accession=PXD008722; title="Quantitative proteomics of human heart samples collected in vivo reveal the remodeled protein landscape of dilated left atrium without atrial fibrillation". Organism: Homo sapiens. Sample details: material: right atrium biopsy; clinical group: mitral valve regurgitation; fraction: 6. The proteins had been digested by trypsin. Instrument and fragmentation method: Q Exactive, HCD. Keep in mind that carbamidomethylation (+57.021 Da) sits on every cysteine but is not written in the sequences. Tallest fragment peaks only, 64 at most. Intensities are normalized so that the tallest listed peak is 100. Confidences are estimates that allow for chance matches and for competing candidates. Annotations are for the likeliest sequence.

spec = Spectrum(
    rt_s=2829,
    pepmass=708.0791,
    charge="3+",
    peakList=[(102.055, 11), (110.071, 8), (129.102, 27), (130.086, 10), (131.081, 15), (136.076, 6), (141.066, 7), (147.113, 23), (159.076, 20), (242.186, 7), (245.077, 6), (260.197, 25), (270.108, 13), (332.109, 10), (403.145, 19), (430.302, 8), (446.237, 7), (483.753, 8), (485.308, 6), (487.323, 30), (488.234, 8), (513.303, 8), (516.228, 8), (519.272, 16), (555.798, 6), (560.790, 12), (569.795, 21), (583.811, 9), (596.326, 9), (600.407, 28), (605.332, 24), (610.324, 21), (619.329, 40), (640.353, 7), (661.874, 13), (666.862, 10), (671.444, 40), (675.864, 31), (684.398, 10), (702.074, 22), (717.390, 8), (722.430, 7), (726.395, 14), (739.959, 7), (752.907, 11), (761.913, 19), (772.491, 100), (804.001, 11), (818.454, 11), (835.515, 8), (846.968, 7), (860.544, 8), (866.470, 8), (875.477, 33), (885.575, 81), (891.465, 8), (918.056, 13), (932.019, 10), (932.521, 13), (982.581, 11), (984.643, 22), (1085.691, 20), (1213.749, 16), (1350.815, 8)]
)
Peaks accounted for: y1 at 147.113 | y2 at 260.197 | y4 at 430.302 | y5 at 487.323 | y6 at 600.407 | y7 at 671.444 | y8 at 772.491 | y9 at 885.575 | y10 at 984.643 | y11 at 1085.691 | y13 at 1213.749 | y14 at 1350.815 | y15 2+ at 739.959 | y16 2+ at 804.001 | y17 2+ at 860.544 | y18 2+ at 918.056 | y19 2+ at 982.581 | y20 3+ at 684.398 | b2 at 159.076 | b4 at 403.145 | b5 at 516.228 | b9 2+ at 483.753 | b10 2+ at 519.272 | b11 2+ at 569.795 | b12 2+ at 619.329 | b14 2+ at 726.395 | b15 2+ at 761.913 | b16 2+ at 818.454 | b17 2+ at 846.968 | b18 2+ at 875.477 | b19 2+ at 932.019 | y1-H2O at 129.102 | y1-NH3 at 130.086 | y2-H2O at 242.186 | b2-H2O at 141.066 | b3-H2O at 270.108 | b8-H2O at 891.465 | b8-H2O 2+ at 446.237 | b11-H2O 2+ at 560.790 | b12-H2O 2+ at 610.324 | b13-H2O 2+ at 666.862 | b14-H2O 2+ at 717.390 | b15-H2O 2+ at 752.907 | b18-H2O 2+ at 866.470 | a2 at 131.081 | a5 at 488.234 | precursor-H2O 3+ at 702.074 | internal ED at 245.077 | internal SED at 332.109 | internal DLKK at 485.308 | imm E at 102.055 | imm H at 110.071 | b19 2+ isotope at 932.521
Possible peptides: {"ASEDLKKHGATVLTALGGILK": "99%"}
Formula: C94H164N26O29; Calculated monoisotopic mass: 2121.2158 Da; Precursor error: -0.1 ppm; Share of listed intensity explained: 88%; Neutral mass: 2121.215 Da; Order not shown by the fragments: none